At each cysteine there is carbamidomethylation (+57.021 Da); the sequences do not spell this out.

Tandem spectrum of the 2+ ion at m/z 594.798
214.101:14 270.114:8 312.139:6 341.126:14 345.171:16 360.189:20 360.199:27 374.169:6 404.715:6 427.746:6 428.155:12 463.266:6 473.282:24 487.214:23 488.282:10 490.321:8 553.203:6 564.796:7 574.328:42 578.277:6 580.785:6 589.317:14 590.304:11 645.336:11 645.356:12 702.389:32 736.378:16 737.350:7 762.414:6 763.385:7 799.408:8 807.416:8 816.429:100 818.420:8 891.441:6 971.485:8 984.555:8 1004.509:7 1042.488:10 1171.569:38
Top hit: WWNGATLGQR - very high
PTMs: none
Formula: C54H77N17O14
Monoisotopic mass: 1187.5836 Da
Bonds covered: 5 of 9
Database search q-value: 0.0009
From protein: NADH dehydrogenase (CCNA_01964, A0A0H3C8M7)
Position in protein: 8-17
Ion assignments: 345.171 (a2), 360.199 (y3), 473.282 (y4), 487.214 (b3), 574.328 (y5), 702.389 (y7), 799.408 (y8-NH3), 816.429 (y8)

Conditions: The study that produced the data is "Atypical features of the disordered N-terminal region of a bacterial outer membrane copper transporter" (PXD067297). Organism of origin: Caulobacter vibrioides NA1000. The digesting enzyme was trypsin. The mass spectrometer was timsTOF Pro.